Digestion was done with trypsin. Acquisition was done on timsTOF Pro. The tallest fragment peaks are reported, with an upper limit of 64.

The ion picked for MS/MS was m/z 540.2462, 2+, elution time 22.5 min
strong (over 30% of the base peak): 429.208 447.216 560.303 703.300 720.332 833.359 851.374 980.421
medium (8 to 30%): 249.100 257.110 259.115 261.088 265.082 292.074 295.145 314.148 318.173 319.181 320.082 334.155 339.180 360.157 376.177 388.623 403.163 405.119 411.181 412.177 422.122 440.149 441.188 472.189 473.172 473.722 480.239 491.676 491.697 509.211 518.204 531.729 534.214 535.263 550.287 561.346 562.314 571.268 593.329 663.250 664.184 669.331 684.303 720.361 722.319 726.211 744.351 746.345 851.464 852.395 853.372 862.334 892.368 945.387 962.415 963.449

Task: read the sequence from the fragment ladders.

The precursor sits at m/z 540.2462 with charge 2+, so the neutral mass is 1078.478 Da.

y series, C-terminal end first, starting from the mass of water plus a proton (19.018):
y 318.173: +299.155 = possibly L/I + W (order not shown)
y 447.216: +129.043 = E
y 560.303: +113.087 = L/I
y 720.332: +160.029 = C(+57.02)
y 851.374: +131.042 = M
y 980.421: +129.047 = E
Spacing between the final y ion and MH+: 99.06 = V

From these steps alone: VEMC[Carbamidomethyl]LE[299.155]. Each L may be isoleucine.

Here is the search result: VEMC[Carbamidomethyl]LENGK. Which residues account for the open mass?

299.155 = NGK (calculated 299.159)
The whole peptide comes to 1078.479 Da, against 1078.478 measured.

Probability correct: 99%
Marked peaks: 261.088: int EM | 318.173: y3 | 360.157: b3 | 403.163: int C[Carbamidomethyl]LE | 429.208: y4-H2O | 447.216: y4 | 531.729: parent-NH3^2 | 560.303: y5 | 703.300: y6-NH3 | 720.332: y6 | 833.359: y7-H2O | 851.374: y7 | 962.415: y8-H2O | 980.421: y8